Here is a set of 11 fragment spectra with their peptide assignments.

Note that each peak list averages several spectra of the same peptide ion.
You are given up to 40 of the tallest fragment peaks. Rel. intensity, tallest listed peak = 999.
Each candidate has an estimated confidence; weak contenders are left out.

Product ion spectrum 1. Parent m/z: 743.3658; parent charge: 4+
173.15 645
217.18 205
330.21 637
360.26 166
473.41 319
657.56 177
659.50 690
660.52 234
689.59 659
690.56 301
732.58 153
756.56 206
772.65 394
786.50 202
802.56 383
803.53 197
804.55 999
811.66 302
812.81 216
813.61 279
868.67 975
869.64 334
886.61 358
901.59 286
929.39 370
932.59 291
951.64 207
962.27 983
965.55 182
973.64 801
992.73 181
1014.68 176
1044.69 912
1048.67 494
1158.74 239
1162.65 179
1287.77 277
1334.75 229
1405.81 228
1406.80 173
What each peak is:
ion	m/z
y8	804.55
b18^2+	962.27
y7	689.59
y10	1048.67
y7 13C	690.56
y23-18^3+	813.61
a12	1287.77
y13	1334.75
y14	1405.81
y9	951.64
y8-18	786.50
y11	1162.65
y14 13C	1406.80
Leading candidate: AVQTDQAAHMVYLHAGDNPFDTVTAAVK - probable, 90%
PTMs: none; Formula: C130H200N36O42S

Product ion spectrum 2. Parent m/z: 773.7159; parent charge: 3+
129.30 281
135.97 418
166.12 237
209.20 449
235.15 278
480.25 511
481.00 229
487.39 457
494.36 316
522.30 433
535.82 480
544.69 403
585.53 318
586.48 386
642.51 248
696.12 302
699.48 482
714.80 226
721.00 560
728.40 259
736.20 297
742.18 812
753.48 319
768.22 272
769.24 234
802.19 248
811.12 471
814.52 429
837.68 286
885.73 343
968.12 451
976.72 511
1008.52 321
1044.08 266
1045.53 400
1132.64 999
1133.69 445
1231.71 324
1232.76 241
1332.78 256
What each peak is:
ion	m/z
y11	1132.64
y7	699.48
b15^2+	811.12
y5	487.39
y18^2+	968.12
y11 13C	1133.69
b5	522.30
y8	814.52
b10^2+	544.69
y10	1045.53
y6	586.48
y9	885.73
y12	1231.71
b14^2+ or b7	753.48
b11-18^2+	585.53
b9^2+ or a5	494.36
y13	1332.78
b15-18^2+	802.19
y12 13C	1232.76
Leading candidate: AALEHAC(cam)PHTVSC(cam)ADIVAVAAR - secure, 99%
PTMs: carbamidomethylation on C7 and carbamidomethylation on C13; Formula: C97H159N31O31S2

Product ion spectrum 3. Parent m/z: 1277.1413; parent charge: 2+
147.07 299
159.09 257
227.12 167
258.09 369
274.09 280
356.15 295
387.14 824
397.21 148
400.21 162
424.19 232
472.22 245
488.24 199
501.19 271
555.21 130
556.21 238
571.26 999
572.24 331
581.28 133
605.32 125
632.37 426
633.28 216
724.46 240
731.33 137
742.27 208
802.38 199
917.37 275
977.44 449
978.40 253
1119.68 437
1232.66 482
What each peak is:
ion	m/z
y12	1232.66
y11	1119.68
y6	632.37
y2-18	258.09
y1	147.07
y9	917.37
a6	501.19
b2	159.09
y6 13C	633.28
y8	802.38
Leading candidate: ASGELAC(cam)TYAALILSDDGIAITAEK - probable, 90%
PTMs: carbamidomethylation on C7; Formula: C110H181N27O40S

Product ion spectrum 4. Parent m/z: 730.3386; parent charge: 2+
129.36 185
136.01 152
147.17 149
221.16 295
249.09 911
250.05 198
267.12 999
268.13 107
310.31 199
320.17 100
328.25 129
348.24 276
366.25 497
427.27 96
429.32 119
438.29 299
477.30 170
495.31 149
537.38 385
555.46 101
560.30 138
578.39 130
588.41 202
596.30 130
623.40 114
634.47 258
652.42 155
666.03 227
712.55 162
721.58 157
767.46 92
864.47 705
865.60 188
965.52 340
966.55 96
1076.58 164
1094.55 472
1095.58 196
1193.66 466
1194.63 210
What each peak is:
ion	m/z
b2	267.12
b2-18	249.09
y8	864.47
b3	366.25
y10	1094.55
y11	1193.66
y5	537.38
y9	965.52
y4	438.29
b3-18	348.24
y6-18	634.47
y12^2+	666.03
y11 13C	1194.63
y11-18^2+	588.41
y2	310.31
y10 13C	1095.58
y8 13C	865.60
b4-18	477.30
y10-18	1076.58
precursor-18^2+	721.58
y6	652.42
immonium Y	136.01
y1	147.17
b4	495.31
b5	596.30
b5-18	578.39
y9 13C	966.55
y7	767.46
Leading candidate: EHVETPDDVGAYK - secure, 99%
PTMs: none; Formula: C63H94N16O24

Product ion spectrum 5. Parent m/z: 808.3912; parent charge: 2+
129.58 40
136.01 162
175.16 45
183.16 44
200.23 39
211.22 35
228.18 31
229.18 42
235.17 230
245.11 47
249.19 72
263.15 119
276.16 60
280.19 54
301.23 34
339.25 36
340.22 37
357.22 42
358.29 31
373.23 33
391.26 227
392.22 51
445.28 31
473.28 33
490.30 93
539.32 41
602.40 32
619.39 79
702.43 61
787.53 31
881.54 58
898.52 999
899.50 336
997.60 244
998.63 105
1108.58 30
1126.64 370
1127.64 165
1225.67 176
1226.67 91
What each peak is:
ion	m/z
y7	898.52
y9	1126.64
y7 13C	899.50
y8	997.60
a2	235.17
b3	391.26
y10	1225.67
y9 13C	1127.64
immonium Y	136.01
b2	263.15
y8 13C	998.63
b4	490.30
y10 13C	1226.67
b5	619.39
y5	702.43
y7-17	881.54
b3 13C	392.22
y1	175.16
y4	539.32
b3-18	373.23
b4-17	473.28
b5-17	602.40
a7	787.53
y9-18	1108.58
Leading candidate: DFQVEVPVYYNSR - secure, 99%
PTMs: none; Formula: C74H106N18O23

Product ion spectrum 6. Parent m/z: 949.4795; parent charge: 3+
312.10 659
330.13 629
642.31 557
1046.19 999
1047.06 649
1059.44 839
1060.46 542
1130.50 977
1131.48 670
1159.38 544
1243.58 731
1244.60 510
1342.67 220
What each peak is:
ion	m/z
y20^2+	1046.19
y10	1130.50
y9	1059.44
y11	1243.58
y10 13C	1131.48
b3-18	312.10
b3	330.13
y22^2+	1159.38
y9 13C	1060.46
y11 13C	1244.60
y12	1342.67
Leading candidate: DITAQ(deam)IISASIAGDM(ox)VLASAYSHELPR - probable, 90%
PTMs: deamidation on Q5 and oxidation on M15; Formula: C123H200N32O43S

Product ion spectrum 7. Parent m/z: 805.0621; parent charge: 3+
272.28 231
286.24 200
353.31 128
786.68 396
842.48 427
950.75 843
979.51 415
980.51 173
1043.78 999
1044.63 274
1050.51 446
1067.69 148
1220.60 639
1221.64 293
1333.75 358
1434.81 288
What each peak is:
ion	m/z
y19^2+	1043.78
y18^2+	950.75
y11	1220.60
y9	1050.51
b8 or y7	842.48
y8	979.51
b15^2+ or y14^2+	786.68
y12	1333.75
y11 13C	1221.64
b14 or y13	1434.81
y2-18	272.28
y8 13C	980.51
Leading candidate: DLVWLSGAHTIGIAHC(cam)SSFADR - probable, 90%
PTMs: carbamidomethylation on C16; Formula: C106H161N31O32S

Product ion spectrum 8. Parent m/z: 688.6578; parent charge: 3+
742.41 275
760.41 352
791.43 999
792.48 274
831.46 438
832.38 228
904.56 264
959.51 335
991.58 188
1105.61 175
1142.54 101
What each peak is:
ion	m/z
y7	791.43
b9	831.46
b8	760.41
b10 or b19^2+	959.51
b8-18	742.41
y7 13C	792.48
y8	904.56
b9 13C	832.38
y9	991.58
y10	1105.61
b12-18	1142.54
Leading candidate: ARDDAGSSAQNSLSESNNLK - probable, 90%
PTMs: none; Formula: C80H134N28O36

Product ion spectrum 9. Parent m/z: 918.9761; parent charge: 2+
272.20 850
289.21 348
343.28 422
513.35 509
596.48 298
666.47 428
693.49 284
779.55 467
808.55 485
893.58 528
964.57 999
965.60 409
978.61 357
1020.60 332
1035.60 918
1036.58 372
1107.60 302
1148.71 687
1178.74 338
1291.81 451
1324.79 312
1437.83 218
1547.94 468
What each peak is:
ion	m/z
b3	272.20
b5	513.35
b16	1547.94
b13	1291.81
y4-18	343.28
b12	1178.74
b10	1020.60
y14	1324.79
b11	1107.60
y15	1437.83
Leading candidate: AEAQIGVDVHSALNAALTG - probable, 90%
PTMs: none; Formula: C78H129N23O28

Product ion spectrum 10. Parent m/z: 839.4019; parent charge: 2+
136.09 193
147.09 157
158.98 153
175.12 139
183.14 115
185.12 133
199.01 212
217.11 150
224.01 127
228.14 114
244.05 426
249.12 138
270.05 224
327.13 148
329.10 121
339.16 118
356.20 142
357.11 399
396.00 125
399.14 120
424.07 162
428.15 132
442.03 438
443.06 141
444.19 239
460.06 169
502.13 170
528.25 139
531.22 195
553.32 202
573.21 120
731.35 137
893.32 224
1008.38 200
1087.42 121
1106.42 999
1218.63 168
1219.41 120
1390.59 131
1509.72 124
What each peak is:
ion	m/z
b5-18	442.03
y3	357.11
y4	444.19
y9	893.32
b3-18	270.05
b2-18	199.01
y11^2+	553.32
y10	1008.38
y5	531.22
b5	460.06
y12	1218.63
y1	147.09
b2	217.11
b4-18	327.13
b5-18 13C	443.06
y7-18 or y15^2+	731.35
y14	1390.59
y11-18	1087.42
b6	573.21
y3-18	339.16
Leading candidate: ESAGDLPDGSAFSSPIK - secure, 99%
PTMs: none; Formula: C72H112N18O28

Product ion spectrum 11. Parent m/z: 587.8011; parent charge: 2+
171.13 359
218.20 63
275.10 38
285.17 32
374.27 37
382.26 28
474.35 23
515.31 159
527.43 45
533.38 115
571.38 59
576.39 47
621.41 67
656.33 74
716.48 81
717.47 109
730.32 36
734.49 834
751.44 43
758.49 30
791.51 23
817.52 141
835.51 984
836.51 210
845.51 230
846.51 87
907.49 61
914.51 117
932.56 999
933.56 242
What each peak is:
ion	m/z
y9	932.56
y8	835.51
y7	734.49
y9 13C	933.56
y8 13C	836.51
y5-18	515.31
y8-18	817.52
y9-18	914.51
y5	533.38
y7-17	717.47
y7-18	716.48
a5	527.43
Leading candidate: ELPTNSDGTIK - probable, 90%
PTMs: none; Formula: C49H83N13O20

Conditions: The sample comes from Zea mays. MS2 fragmentation method: HCD. The fragment scans are low resolution (about ±0.5 m/z).